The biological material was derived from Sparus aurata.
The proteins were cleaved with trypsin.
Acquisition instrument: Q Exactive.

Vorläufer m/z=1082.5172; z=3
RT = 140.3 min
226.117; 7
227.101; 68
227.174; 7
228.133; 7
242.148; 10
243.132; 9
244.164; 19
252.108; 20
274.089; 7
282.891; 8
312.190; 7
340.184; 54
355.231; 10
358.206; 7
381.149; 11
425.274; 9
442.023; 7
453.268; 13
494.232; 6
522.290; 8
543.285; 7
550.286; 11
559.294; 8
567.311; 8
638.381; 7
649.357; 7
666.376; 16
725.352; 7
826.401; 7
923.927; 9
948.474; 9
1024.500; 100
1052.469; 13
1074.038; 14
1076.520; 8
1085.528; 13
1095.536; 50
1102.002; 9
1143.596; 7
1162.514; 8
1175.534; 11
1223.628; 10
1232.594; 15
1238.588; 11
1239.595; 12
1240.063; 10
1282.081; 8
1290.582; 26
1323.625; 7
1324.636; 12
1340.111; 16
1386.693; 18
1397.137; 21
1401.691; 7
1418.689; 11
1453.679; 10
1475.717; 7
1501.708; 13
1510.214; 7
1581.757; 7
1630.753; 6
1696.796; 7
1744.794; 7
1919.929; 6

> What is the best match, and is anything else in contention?
PELINVTEFVEETNEDYKAPTTSNFTTR
Est. probability: 99%

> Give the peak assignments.
y6 = 725.35 | y7 = 826.40 | y9 = 1024.50 | y10 = 1095.54 | y11 = 1223.63 | y12 = 1386.69 | y13 = 1501.71 | y14 = 1630.75 | y18^2 = 1052.47 | y19^2 = 1102.00 | y20^2 = 1175.53 | y21^2 = 1240.06 | y22^2 = 1290.58 | y23^2 = 1340.11 | y24^2 = 1397.14 | y25^2 = 1453.68 | y26^2 = 1510.21 | b2 = 227.10 | b3 = 340.18 | b4 = 453.27 | b5 = 567.31 | b6 = 666.38 | b5-NH3 = 550.29 | b6-NH3 = 649.36 | a3 = 312.19 | a4 = 425.27 | a6 = 638.38 | int(LI) = 227.17 | int(IN) = 228.13 | int(EL) = 243.13

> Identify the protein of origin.
ArfGAP with SH3 domain, ankyrin repeat and PH domain 2b (asap2b, A0A671VZ50), residues 2 to 29.

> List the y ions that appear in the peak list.
y6, y7, y9, y10, y11, y12, y13, y14, y18, y19, y20, y21, y22, y23, y24, y25 and y26.

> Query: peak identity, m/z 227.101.
m/z 227.101 corresponds to b2, i.e. the first 2 residues (PE), charge 1+.